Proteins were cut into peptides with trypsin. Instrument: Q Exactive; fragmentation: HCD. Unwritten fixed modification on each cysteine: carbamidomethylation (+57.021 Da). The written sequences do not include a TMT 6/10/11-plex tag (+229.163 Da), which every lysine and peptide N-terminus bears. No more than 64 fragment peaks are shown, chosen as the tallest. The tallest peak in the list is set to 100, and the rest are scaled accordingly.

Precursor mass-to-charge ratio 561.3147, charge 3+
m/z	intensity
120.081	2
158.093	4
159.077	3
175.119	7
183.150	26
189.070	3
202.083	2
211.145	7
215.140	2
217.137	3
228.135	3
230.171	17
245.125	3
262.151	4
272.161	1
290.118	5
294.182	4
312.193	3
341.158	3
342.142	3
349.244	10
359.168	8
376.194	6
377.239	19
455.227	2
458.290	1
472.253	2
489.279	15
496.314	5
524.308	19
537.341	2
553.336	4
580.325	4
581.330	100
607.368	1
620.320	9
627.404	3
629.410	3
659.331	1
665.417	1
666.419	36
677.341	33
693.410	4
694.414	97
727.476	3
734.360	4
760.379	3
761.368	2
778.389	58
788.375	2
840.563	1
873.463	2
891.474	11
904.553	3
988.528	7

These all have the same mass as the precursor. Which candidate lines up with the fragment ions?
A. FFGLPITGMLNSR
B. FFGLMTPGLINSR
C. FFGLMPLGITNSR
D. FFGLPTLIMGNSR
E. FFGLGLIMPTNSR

A fits best. Ion matches (b and y): 14 for A, 9 for B, 8 for C, 10 for D and 8 for E.

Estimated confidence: confident
Assignments: 175.119 -> y1 +R | 262.151 -> y2 +S | 376.194 -> y3 +N | 489.279 -> y4 +L | 620.320 -> y5 +M | 677.341 -> y6 +G | 778.389 -> y7 +T | 891.474 -> y8 +I | 988.528 -> y9 +P | 377.239 -> b1 +F | 524.308 -> b2 +F | 581.330 -> b3 +G | 694.414 -> b4 +L | 904.553 -> b6 +PI | 158.093 -> y1-NH3 | 245.125 -> y2-NH3 | 359.168 -> y3-NH3 | 472.253 -> y4-NH3 | 659.331 -> y6-H2O | 760.379 -> y7-H2O | 761.368 -> y7-NH3 | 873.463 -> y8-H2O | 349.244 -> a1 | 496.314 -> a2 | 553.336 -> a3 | 666.419 -> a4 | 159.077 -> internal TG | 183.150 -> internal LP-CO | 189.070 -> internal GM | 202.083 -> internal NS | 211.145 -> internal LP | 215.140 -> internal IT | 228.135 -> internal LN | 272.161 -> internal ITG | 290.118 -> internal TGM | 294.182 -> internal PIT-H2O | 312.193 -> internal PIT | 120.081 -> imm(F) | 230.171 -> tag ion